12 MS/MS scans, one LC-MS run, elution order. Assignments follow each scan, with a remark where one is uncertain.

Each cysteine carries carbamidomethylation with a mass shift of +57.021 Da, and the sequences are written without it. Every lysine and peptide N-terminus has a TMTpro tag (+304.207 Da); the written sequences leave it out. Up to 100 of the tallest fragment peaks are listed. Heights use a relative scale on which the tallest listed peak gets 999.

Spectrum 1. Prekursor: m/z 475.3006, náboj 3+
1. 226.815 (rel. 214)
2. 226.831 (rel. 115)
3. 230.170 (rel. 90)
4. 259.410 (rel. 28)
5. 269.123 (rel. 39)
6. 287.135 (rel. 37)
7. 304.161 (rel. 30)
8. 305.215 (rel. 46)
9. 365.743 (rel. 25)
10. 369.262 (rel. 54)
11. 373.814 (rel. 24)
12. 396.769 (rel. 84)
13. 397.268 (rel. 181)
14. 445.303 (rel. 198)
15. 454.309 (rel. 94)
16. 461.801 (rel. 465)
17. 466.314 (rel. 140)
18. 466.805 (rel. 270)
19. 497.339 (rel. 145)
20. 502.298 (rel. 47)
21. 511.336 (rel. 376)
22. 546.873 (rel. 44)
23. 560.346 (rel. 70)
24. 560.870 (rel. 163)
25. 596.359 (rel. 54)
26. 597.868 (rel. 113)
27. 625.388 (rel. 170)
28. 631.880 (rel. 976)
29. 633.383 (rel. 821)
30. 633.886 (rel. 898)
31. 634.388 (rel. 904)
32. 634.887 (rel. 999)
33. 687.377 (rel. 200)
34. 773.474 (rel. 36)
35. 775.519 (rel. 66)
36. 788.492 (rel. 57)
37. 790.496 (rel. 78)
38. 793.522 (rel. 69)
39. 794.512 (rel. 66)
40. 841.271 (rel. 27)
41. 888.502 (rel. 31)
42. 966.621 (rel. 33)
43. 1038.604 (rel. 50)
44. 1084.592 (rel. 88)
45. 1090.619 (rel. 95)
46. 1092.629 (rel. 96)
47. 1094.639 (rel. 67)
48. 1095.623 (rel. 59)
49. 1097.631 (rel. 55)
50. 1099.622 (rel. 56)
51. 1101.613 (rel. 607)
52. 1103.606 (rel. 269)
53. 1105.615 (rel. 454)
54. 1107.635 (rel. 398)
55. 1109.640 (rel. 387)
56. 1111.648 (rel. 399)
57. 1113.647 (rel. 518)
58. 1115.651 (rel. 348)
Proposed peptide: KGQVVER - 90%
Mods: only the fixed ones; Intensity explained: 13%; Source protein: Glutathione peroxidase (bsaA, Q6MLR0); Order taken from the database: G2-Q3
Fragment annotation:
287.135: y2-17
304.161: y2
305.215: intact tag
369.262: b1(2+)
461.801: b3(2+)
502.298: y4
511.336: b4(2+)
560.870: b5(2+)
625.388: b6(2+)
687.377: y6

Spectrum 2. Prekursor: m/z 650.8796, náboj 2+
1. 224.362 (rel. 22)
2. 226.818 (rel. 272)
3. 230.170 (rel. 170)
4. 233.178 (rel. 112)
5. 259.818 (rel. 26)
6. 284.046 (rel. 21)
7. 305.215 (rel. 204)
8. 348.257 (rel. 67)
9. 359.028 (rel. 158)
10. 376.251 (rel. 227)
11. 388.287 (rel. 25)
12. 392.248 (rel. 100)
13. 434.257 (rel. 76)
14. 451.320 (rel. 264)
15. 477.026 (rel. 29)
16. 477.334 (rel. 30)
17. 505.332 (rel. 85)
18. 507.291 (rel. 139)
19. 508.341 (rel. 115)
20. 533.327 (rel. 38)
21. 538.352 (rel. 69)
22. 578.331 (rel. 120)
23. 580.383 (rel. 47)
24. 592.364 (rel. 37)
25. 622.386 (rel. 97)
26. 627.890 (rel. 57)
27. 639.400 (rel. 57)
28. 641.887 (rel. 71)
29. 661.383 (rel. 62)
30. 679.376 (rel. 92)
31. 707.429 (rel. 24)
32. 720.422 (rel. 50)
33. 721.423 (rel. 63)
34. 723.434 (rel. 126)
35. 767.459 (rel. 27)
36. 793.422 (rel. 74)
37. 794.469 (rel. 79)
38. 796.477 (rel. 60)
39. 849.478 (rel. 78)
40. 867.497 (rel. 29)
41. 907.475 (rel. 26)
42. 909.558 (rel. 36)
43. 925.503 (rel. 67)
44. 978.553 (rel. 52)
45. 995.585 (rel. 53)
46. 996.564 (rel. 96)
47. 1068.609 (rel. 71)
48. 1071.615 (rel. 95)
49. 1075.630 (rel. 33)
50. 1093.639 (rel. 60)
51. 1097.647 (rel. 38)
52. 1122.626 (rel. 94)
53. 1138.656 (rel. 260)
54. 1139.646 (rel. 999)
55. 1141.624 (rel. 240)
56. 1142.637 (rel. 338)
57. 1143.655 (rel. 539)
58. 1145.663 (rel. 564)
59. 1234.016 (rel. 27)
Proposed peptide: AMATNGK - 99%
Mods: only the fixed ones; Intensity explained: 23%; Source protein: Uncharacterized protein (Bd2525, Q6MK85); Order taken from the database: none
Fragment annotation:
305.215: intact tag
348.257: a1
376.251: b1
451.320: y1
507.291: b2
508.341: y2
578.331: b3
622.386: y3
679.376: b4
723.434: y4
793.422: b5
794.469: y5
925.503: y6

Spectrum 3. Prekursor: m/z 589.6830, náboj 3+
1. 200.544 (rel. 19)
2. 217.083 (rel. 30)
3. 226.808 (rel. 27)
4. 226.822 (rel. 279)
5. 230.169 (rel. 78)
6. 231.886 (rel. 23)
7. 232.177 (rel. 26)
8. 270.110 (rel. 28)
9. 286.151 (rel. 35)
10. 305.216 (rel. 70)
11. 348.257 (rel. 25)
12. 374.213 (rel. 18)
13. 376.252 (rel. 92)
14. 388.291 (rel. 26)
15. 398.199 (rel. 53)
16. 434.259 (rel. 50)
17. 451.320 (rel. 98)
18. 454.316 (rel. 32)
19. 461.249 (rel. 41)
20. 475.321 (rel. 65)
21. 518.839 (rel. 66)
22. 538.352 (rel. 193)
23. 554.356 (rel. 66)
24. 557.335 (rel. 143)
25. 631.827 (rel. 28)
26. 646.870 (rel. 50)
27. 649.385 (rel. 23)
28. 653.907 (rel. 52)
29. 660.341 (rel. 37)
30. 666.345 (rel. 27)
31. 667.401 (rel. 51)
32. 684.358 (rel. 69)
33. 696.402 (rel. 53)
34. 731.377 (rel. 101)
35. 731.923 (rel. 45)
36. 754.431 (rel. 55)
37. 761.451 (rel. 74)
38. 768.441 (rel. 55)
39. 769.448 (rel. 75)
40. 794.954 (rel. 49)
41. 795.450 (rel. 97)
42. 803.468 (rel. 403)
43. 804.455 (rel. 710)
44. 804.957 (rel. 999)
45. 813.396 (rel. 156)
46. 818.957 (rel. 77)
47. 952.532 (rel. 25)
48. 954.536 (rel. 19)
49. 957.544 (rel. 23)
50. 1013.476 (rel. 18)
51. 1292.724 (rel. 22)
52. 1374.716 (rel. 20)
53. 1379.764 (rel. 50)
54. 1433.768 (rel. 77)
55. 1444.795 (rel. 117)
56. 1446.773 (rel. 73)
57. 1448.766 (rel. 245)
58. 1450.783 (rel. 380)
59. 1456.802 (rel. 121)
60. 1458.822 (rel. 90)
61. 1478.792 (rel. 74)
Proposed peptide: AVKEAAQSAGAR - 90%
Mods: only the fixed ones; Intensity explained: 14%; Source protein: Cell shape-determining protein MreB (mreB, Q6MR84); Order taken from the database: A6-Q7, A9-G10, A11-R12
Fragment annotation:
286.151: y3-17
305.216: intact tag
348.257: a1
374.213: y4
376.252: b1
454.316: b3(2+)
461.249: y5
475.321: b2
518.839: b4(2+)
554.356: b5(2+)
646.870: y10(2+)
653.907: b7(2+)
660.341: y7
696.402: y11(2+)
731.377: y8
761.451: b10(2+)
1292.724: y10

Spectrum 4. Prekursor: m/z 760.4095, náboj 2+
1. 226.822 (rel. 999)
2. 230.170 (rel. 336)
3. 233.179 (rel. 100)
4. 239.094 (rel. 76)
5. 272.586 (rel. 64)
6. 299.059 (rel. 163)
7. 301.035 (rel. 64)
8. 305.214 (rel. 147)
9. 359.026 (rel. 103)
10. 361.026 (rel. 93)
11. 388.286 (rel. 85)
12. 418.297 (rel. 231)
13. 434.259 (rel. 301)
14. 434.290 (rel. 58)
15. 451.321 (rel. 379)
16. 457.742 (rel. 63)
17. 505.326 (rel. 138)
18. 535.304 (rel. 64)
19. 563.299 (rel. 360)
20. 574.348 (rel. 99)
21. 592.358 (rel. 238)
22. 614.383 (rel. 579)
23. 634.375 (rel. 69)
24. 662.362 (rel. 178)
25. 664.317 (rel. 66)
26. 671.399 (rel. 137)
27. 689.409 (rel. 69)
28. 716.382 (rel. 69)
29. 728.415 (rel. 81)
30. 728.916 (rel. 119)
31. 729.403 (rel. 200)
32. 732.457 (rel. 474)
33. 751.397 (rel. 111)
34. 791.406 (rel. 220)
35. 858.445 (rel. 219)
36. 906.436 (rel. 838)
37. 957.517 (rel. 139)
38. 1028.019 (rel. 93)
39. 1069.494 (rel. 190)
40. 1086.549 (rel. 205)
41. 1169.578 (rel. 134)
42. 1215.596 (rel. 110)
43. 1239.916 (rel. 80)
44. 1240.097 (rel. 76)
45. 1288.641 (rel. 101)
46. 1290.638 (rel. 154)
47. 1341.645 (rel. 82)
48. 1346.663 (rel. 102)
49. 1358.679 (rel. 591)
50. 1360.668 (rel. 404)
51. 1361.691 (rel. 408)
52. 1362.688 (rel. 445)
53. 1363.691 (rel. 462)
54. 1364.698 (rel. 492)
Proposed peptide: EEVEDYK - 99%
Mods: only the fixed ones; Intensity explained: 36%; Source protein: Peptide chain release factor 3 (prfC, Q6ML87); Order taken from the database: none
Fragment annotation:
305.214: intact tag
434.259: b1
434.290: y1-17
451.321: y1
535.304: a2
563.299: b2
614.383: y2
634.375: a3
662.362: b3
729.403: y3
751.397: precursor-18(2+)
791.406: b4
858.445: y4
906.436: b5
957.517: y5
1069.494: b6
1086.549: y6

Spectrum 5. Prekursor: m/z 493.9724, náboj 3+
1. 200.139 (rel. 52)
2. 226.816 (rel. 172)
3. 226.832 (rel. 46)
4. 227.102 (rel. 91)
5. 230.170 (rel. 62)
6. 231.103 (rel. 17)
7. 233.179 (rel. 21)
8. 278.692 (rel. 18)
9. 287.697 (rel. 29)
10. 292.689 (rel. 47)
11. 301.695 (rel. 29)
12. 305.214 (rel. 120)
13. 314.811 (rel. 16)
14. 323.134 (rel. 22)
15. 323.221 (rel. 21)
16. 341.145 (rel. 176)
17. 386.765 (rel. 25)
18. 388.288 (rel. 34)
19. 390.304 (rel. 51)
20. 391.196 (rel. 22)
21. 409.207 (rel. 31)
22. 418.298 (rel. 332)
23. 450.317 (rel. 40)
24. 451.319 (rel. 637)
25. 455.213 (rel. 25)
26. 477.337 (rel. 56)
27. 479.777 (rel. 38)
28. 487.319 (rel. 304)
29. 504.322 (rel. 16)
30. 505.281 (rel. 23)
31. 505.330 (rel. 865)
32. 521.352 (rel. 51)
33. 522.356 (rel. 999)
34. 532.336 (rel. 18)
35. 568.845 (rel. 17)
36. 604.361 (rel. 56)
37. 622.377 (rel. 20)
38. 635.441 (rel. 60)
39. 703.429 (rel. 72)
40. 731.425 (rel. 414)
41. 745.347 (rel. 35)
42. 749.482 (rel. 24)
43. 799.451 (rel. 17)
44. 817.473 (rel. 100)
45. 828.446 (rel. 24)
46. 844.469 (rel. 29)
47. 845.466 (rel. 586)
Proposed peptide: LSPENIAK - 75% / LSPENLAK - 20%
Leucine and isoleucine cannot be told apart here.
Fragment annotation (best match):
227.102: internal-PE
305.214: intact tag
323.134: internal-PEN-18
341.145: internal-PEN
390.304: a1
418.298: b1
451.319: y1
477.337: a2
479.777: y6-17(2+)
487.319: b2-18
505.330: b2
522.356: y2
635.441: y3
703.429: a4
731.425: b4
749.482: y4
817.473: a5
828.446: b5-17
845.466: b5

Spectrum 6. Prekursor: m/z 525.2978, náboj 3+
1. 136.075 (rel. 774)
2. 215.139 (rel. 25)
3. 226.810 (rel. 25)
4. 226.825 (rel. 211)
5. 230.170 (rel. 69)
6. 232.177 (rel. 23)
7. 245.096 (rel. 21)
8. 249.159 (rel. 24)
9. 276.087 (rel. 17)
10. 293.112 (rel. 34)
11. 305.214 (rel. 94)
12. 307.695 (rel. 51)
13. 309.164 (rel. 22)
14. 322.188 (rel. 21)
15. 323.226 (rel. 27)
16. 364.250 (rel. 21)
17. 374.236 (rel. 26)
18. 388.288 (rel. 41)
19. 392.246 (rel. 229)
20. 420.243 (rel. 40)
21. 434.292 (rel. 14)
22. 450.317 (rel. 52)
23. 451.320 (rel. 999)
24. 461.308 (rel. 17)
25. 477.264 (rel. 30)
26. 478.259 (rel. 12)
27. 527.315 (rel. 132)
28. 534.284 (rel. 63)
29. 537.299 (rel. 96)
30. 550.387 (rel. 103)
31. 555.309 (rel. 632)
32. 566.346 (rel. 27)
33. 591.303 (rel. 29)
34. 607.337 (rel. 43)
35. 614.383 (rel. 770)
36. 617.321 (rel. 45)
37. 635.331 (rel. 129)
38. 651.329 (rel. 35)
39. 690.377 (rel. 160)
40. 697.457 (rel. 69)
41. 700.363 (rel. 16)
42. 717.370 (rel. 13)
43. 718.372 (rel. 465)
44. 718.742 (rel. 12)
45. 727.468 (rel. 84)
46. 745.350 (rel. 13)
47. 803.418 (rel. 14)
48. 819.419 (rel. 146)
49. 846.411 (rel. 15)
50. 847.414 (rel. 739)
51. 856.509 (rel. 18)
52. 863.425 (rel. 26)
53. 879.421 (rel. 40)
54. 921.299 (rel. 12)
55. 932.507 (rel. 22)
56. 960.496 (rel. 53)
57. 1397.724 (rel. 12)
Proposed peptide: SYYEIYK - 99%
Mods: only the fixed ones; Intensity explained: 80%; Source protein: Uncharacterized protein (Bd2436, Q6MKF8); Order taken from the database: none
Fragment annotation:
136.075: imm(Y)
293.112: internal-YE
305.214: intact tag
307.695: y2(2+)
364.250: a1
392.246: b1
420.243: y4-17(2+)
434.292: y1-17
451.320: y1
527.315: a2
537.299: b2-18
555.309: b2
614.383: y2
690.377: a3
700.363: b3-18
718.372: b3
727.468: y3
819.419: a4
847.414: b4
856.509: y4
932.507: a5
960.496: b5

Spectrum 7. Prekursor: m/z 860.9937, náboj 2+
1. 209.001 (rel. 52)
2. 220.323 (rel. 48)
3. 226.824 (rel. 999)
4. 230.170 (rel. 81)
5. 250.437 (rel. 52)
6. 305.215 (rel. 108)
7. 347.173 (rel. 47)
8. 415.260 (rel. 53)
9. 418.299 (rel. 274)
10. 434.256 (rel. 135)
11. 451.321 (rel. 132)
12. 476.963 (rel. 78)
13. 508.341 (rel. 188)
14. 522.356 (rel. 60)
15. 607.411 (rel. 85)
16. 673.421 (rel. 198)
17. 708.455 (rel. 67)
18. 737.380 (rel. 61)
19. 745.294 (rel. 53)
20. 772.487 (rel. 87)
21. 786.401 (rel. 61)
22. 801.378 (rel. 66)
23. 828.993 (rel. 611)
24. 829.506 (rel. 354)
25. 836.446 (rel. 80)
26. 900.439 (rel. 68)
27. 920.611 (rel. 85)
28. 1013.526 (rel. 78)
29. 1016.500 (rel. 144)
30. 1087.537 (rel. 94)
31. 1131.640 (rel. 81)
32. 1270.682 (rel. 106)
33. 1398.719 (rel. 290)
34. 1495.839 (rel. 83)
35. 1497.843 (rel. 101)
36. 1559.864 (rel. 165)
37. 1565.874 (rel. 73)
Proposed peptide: EM(ox)GYVLTVGK - 99%
Mods: oxidation on M2; Intensity explained: 35%; Source protein: TolR protein (tolR, Q6MPL3); Order taken from the database: M2-Y4
Fragment annotation:
305.215: intact tag
434.256: b1
451.321: y1
508.341: y2
607.411: y3
708.455: y4
737.380: b4-64
801.378: b4
828.993: precursor-64(2+)
836.446: b5-64
900.439: b5
920.611: y6
1013.526: b6
1270.682: b9

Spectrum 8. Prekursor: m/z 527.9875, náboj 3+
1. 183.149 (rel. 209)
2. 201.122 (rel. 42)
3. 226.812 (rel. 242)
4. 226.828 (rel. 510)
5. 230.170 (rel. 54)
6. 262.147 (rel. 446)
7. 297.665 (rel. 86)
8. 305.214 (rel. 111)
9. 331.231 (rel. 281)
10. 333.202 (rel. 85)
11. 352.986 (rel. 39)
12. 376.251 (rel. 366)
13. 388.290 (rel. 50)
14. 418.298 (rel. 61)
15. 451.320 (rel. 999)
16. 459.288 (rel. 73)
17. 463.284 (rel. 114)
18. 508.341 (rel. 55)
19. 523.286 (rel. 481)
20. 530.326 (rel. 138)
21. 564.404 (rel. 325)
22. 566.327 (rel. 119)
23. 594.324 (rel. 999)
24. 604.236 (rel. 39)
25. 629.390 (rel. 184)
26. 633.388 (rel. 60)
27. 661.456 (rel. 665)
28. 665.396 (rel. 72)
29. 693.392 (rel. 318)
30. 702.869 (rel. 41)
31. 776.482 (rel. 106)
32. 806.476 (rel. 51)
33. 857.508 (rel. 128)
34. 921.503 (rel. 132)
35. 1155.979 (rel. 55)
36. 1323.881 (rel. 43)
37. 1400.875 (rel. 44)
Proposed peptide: AM(ox)AVLDPIK - 99%
Mods: oxidation on M2; Intensity explained: 71%; Source protein: Glutamine--tRNA ligase (glnS, Q6MN89); Order taken from the database: none
Fragment annotation:
305.214: intact tag
331.231: y3(2+)
376.251: b1
451.320: y1
459.288: b2-64
523.286: b2
530.326: b3-64
564.404: y2
566.327: a3
594.324: b3
629.390: b4-64
661.456: y3
665.396: a4
693.392: b4
776.482: y4
806.476: b5
857.508: b6-64
921.503: b6

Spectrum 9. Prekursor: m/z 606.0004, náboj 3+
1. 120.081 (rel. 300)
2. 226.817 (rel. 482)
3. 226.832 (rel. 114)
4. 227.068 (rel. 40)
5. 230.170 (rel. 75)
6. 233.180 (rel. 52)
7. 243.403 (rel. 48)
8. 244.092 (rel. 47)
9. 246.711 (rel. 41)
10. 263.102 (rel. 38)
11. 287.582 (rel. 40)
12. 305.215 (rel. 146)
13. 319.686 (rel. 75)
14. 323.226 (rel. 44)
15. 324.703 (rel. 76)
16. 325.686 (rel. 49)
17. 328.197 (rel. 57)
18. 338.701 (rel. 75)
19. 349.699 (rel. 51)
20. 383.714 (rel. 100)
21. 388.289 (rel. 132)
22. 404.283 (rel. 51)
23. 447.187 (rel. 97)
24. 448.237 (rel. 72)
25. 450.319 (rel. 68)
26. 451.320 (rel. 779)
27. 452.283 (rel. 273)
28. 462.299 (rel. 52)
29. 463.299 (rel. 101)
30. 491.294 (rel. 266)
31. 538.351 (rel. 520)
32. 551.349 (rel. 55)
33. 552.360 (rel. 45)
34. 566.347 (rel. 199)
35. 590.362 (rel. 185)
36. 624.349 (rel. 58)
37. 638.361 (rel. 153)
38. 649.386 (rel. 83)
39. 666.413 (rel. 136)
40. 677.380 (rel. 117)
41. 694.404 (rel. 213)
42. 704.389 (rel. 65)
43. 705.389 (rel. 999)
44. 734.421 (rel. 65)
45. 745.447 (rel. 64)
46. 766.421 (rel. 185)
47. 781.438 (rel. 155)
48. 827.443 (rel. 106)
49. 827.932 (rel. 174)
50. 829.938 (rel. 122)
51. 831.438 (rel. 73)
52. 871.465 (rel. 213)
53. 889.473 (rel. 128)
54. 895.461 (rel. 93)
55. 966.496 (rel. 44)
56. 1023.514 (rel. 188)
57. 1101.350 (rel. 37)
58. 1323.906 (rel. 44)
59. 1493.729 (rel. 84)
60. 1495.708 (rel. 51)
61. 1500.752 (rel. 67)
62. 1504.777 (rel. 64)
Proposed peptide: FWQEAGVQDK - 99%
Mods: only the fixed ones; Intensity explained: 32%; Source protein: DNA 3'-5' helicase (B9G79_12210, A0A1Z3N9X7); Order taken from the database: none
Fragment annotation:
120.081: imm(F)
305.215: intact tag
338.701: y3-18(2+)
451.320: y1
452.283: b1
566.347: y2
638.361: b2
677.380: y3-17
694.404: y3
766.421: b3
895.461: b4
966.496: b5
1023.514: b6

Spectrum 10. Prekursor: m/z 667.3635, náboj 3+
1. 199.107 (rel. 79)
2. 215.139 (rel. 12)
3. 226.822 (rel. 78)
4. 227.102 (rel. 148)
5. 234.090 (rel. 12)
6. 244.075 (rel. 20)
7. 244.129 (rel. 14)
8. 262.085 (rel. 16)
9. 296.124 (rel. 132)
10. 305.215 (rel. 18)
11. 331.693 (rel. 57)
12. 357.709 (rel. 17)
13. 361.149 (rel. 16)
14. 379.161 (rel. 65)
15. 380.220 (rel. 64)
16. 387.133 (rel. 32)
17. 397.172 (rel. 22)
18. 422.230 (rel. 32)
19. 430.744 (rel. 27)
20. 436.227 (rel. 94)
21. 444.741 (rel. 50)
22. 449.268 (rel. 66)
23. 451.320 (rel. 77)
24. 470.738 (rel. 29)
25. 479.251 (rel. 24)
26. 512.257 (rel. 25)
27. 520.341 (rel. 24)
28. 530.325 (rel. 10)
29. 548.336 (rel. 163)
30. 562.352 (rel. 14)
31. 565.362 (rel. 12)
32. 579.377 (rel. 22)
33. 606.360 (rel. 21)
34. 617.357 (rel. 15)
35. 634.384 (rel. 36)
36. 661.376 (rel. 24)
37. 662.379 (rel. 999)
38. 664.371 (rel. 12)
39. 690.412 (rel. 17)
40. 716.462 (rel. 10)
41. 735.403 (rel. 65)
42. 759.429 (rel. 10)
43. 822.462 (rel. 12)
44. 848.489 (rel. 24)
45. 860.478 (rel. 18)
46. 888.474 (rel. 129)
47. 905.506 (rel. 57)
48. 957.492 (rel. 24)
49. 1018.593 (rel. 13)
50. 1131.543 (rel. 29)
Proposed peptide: LGMELGLCDQQK - 90%
Mods: only the fixed ones; Intensity explained: 11%; Source protein: Mannose-6-phosphate isomerase (manA, Q6MJ64); Order taken from the database: L1-M3, D9-Q10
Fragment annotation:
305.215: intact tag
451.320: y1
562.352: y2-17
579.377: y2
606.360: b3
690.412: y3-17
735.403: b4
822.462: y4
848.489: b5
905.506: b6
1018.593: b7

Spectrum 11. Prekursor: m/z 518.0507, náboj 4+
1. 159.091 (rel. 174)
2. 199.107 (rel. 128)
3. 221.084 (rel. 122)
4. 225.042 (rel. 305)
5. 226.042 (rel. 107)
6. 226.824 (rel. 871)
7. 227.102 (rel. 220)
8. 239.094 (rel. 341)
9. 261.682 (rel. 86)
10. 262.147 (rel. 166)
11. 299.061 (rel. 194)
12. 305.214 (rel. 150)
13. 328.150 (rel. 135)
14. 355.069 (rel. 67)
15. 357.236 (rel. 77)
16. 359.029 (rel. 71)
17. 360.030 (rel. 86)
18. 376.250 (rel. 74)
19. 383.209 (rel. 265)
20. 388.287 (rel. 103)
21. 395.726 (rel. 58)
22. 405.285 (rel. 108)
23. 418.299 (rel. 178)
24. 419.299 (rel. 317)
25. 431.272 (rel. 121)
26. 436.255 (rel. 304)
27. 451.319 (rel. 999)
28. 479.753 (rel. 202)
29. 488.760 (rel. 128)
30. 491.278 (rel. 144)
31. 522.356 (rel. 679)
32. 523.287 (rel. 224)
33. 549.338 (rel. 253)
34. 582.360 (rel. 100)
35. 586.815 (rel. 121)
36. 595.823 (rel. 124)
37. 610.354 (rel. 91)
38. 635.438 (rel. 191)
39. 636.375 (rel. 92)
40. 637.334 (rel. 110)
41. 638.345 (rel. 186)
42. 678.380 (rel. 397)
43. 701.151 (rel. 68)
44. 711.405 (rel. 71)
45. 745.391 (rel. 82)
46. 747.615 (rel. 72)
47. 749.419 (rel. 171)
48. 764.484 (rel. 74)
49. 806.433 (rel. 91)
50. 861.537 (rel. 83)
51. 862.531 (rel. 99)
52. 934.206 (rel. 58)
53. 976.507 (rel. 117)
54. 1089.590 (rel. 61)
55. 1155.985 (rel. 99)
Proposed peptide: MLEAGTSITPELAK - 99%
Mods: only the fixed ones; Intensity explained: 39%; Source protein: Putative Ni,Fe-hydrogenase I cytochrome b subunit (Bd1410, Q6MN52); Order taken from the database: T6-T9
Fragment annotation:
261.682: y2(2+)
305.214: intact tag
328.150: internal-TPE
431.272: y5(2+)
436.255: b1
451.319: y1
522.356: y2
549.338: b2
635.438: y3
678.380: b3
749.419: b4
764.484: y4
806.433: b5
861.537: y5
976.507: b7-18
1089.590: b8-18

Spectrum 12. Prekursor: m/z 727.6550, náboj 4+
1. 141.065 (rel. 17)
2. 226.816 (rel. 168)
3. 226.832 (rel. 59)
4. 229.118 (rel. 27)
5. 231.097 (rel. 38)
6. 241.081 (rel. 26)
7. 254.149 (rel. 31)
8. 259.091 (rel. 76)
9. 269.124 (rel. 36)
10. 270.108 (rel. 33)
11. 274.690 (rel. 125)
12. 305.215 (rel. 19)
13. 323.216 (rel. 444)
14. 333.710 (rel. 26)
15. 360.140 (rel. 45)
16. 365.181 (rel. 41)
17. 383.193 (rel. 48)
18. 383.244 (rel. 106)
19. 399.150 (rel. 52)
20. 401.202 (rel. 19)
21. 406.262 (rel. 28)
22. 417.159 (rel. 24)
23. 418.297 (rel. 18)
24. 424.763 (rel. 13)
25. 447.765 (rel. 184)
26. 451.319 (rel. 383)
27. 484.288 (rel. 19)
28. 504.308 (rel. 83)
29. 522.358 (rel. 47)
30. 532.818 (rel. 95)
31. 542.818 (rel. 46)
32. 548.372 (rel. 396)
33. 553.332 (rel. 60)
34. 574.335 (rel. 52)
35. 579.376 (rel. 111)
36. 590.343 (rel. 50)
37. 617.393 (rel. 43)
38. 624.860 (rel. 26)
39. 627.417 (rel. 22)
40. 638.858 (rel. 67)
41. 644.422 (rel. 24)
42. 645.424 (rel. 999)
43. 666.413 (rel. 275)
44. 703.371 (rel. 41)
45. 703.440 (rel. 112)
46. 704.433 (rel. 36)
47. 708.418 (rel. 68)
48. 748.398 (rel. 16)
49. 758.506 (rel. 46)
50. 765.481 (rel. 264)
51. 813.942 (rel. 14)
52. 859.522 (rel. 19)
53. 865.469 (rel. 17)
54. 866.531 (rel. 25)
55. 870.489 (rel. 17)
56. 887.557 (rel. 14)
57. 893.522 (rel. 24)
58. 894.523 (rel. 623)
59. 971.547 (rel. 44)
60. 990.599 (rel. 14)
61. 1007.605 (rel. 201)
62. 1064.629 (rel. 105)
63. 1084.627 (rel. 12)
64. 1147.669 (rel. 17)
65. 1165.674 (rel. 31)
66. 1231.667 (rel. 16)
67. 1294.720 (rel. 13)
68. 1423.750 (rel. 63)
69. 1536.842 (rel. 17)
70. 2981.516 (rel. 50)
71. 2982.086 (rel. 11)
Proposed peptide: LGDLPGNLM(ox)TPTILADSAVEGAK - 90%
Mods: oxidation on M9; Intensity explained: 12%; Source protein: Probable cytosol aminopeptidase (pepA, Q6MH10); Order taken from the database: G2-D3, L4-N7, T10-V19
Fragment annotation:
305.215: intact tag
418.297: b1
451.319: y1
522.358: y2
579.376: y3
590.343: b3
708.418: y4
971.547: b7
1084.627: b8
1231.667: b9
Probable co-eluting peptide: TFLVEIGTEELPPK/3 at m/z 727.76, with y2 548.372, b2 553.332, y3 645.424, b3 666.413, y4 758.506, b4 765.481, b5 894.523, b6 1007.605, b7 1064.629, b8 1165.674, b9 1294.720, b11 1536.842

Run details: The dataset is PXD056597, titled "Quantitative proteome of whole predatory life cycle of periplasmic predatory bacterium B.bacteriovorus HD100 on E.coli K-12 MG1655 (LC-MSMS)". Taxon: Bdellovibrio bacteriovorus HD100. Recorded for this sample: strain: HD100 and K-12 MG1655; material: cell pellet; genotype: wild type; medium: Ca/HEPES buffer. The enzyme used for digestion was trypsin. Run on Orbitrap Fusion Lumos.